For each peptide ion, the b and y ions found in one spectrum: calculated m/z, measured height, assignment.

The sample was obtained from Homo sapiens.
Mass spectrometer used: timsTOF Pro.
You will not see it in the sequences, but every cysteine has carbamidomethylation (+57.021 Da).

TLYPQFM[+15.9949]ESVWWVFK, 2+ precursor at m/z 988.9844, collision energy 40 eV
393.250 [68] <y3>, 603.314 [100] <b5>, 765.408 [54] <y5>, 864.477 [50] <y6>, 951.509 [57] <y7>, 1374.655 [51] <y10>

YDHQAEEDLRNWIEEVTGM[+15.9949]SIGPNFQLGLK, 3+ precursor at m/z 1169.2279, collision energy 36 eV
544.215 [91] <b4>, 558.361 [70] <y5>, 779.339 [100] <b12 2+>, 916.525 [39] <y8>, 973.547 [62] <y9>, 988.364 [60] <b8>, 1014.458 [95] <b16 2+>, 1267.069 [80] <b21 2+>

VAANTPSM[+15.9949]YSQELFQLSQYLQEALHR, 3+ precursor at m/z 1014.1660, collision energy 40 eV
457.241 [100] <b5>, 625.342 [48] <y5>, 679.365 [73] <y11 2+>, 866.484 [90] <y7>, 951.424 [20] <b9>

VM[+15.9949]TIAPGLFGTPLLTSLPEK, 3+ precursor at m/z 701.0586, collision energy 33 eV
247.111 [33] <b2>, 373.208 [100] <y3>, 486.292 [52] <y4>, 578.335 [17] <y11 2+>, 736.922 [37] <y14 2+>, 799.438 [21] <b8>, 946.507 [44] <b9>, 1003.528 [25] <b10>

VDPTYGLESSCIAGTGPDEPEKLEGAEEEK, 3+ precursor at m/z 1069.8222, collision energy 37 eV
312.155 [68] <b3>, 413.203 [35] <b4>, 516.764 [100] <y9 2+>, 576.266 [83] <b5>, 605.278 [47] <y5>, 629.812 [55] <y11 2+>, 633.288 [48] <b6>, 662.299 [42] <y6>
746.372 [41] <b7>, 800.373 [79] <y14 2+>, 828.884 [73] <y15 2+>, 875.415 [45] <b8>, 879.407 [43] <y16 2+>, 904.426 [6] <y8>, 907.918 [50] <y17 2+>, 943.437 [72] <y18 2+>
962.447 [81] <b9>, 999.979 [63] <y19 2+>, 1049.479 [30] <b10>, 1123.510 [57] <y21 2+>, 1167.026 [77] <y22 2+>, 1231.547 [75] <y23 2+>, 1316.600 [54] <y25 2+>, 1398.132 [39] <y26 2+>

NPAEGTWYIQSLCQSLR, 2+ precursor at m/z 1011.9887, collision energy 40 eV
283.140 [100] <b3>, 412.183 [55] <b4>, 469.204 [73] <b5>, 570.252 [77] <b6>, 663.324 [76] <y5>, 756.331 [90] <b7>, 776.408 [35] <y6>, 863.440 [27] <y7>
919.394 [64] <b8>, 991.499 [39] <y8>, 1032.479 [32] <b9>, 1104.583 [84] <y9>, 1160.537 [47] <b10>, 1247.569 [62] <b11>

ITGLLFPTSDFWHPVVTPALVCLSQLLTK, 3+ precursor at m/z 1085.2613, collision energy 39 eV
385.245 [72] <b4>, 498.329 [92] <b5>, 645.397 [69] <b6>, 938.540 [46] <y17 2+>, 956.504 [77] <b17 2+>, 1097.091 [100] <b20 2+>, 1305.193 [52] <y23 2+>, 1435.270 [48] <y25 2+>

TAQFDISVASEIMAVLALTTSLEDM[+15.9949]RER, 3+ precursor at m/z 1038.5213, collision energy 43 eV
301.151 [28] <b3>, 304.153 [97] <y4 2+>, 448.219 [68] <b4>, 563.246 [46] <b5>, 576.769 [100] <y9 2+>, 607.298 [24] <y4>, 676.330 [67] <b6>, 763.362 [47] <b7>
862.430 [47] <b8>, 926.469 [61] <y16 2+>, 933.468 [80] <b9>, 983.011 [53] <y17 2+>, 1047.532 [40] <y18 2+>, 1091.048 [29] <y19 2+>, 1126.567 [25] <y20 2+>, 1176.101 [42] <y21 2+>
1219.617 [41] <y22 2+>, 1276.159 [63] <y23 2+>, 1407.207 [80] <y25 2+>

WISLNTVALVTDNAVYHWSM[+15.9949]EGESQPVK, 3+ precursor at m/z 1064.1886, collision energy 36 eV
300.171 [81] <b2>, 343.234 [70] <y3>, 387.203 [17] <b3>, 471.293 [63] <y4>, 500.287 [28] <b4>, 558.325 [75] <y5>, 614.330 [96] <b5>, 715.377 [59] <b6>
715.822 [63] <y12 2+>, 797.354 [51] <y13 2+>, 814.446 [31] <b7>, 846.888 [60] <y14 2+>, 998.567 [61] <b9>, 1047.465 [64] <y18 2+>, 1097.000 [30] <y19 2+>, 1189.060 [100] <y21 2+>
1238.594 [55] <y22 2+>, 1289.118 [17] <y23 2+>, 1346.140 [16] <y24 2+>, 1446.198 [96] <y26 2+>

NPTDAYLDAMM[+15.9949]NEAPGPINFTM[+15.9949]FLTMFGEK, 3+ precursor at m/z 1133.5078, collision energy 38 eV
333.177 [71] <y3>, 480.245 [31] <y4>, 499.215 [100] <b5>, 611.286 [51] <y5>, 741.344 [52] <y12 2+>, 775.362 [32] <b7>, 923.449 [83] <y16 2+>, 958.968 [54] <y17 2+>
972.486 [24] <y8>, 1080.511 [64] <y19 2+>, 1367.637 [14] <y11>, 1553.625 [15] <b14>

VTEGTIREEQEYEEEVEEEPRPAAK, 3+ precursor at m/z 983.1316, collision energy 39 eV
330.166 [23] <b3>, 386.240 [100] <y4>, 488.235 [49] <b5>, 513.764 [60] <y9 2+>, 563.299 [59] <y10 2+>, 601.319 [12] <b6>, 636.807 [34] <b11 2+>, 639.394 [49] <y6>
692.341 [27] <y12 2+>, 756.862 [29] <y13 2+>, 757.420 [48] <b7>, 768.436 [38] <y7>, 782.860 [48] <b13 2+>, 847.381 [35] <b14 2+>, 886.463 [38] <b8>, 897.479 [30] <y8>
911.903 [63] <b15 2+>, 1015.505 [17] <b9>, 1026.521 [14] <y9>, 1125.590 [31] <y10>, 1155.001 [49] <b19 2+>, 1254.632 [17] <y11>, 1272.607 [25] <b11>, 1281.578 [45] <b21 2+>
1374.136 [52] <y23 2+>, 1435.670 [26] <b12>

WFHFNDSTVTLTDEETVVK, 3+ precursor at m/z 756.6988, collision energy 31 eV
460.732 [56] <y8 2+>, 471.214 [35] <b3>, 567.754 [54] <b9 2+>, 567.798 [60] <y10 2+>, 618.278 [33] <b10 2+>, 618.282 [64] <b4>, 704.383 [41] <y6>, 732.325 [38] <b5>
819.409 [71] <y7>, 911.900 [50] <b15 2+>, 920.457 [100] <y8>, 1033.541 [70] <y9>, 1035.432 [22] <b8>, 1134.500 [34] <b9>, 1134.589 [35] <y10>, 1235.548 [8] <b10>

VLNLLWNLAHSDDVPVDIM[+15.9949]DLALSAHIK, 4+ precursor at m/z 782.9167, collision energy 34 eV
327.203 [65] <b3>, 468.293 [42] <y4>, 614.342 [55] <y11 2+>, 631.356 [89] <b11 2+>, 668.409 [76] <y6>, 739.446 [61] <y7>, 769.916 [80] <y14 2+>, 852.530 [93] <y8>
893.978 [49] <b16 2+>, 967.557 [34] <y9>, 1342.703 [100] <y12>

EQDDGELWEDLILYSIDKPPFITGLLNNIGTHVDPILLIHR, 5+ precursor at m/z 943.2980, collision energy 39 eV
538.346 [62] <y4>, 651.430 [75] <y5>, 674.226 [67] <b6>, 685.899 [61] <y12 2+>, 764.514 [29] <y6>, 787.310 [49] <b7>, 799.462 [55] <y14 2+>, 856.484 [64] <y15 2+>
861.567 [100] <y7>, 913.026 [49] <y16 2+>, 969.568 [50] <y17 2+>, 976.594 [23] <y8>, 998.079 [14] <y18 2+>, 1048.602 [50] <y19 2+>, 1102.432 [25] <b9>, 1212.721 [38] <y10>
1217.459 [31] <b10>, 1252.597 [14] <b21 2+>, 1275.731 [31] <y23 2+>, 1330.543 [64] <b11>, 1444.716 [67] <b25 2+>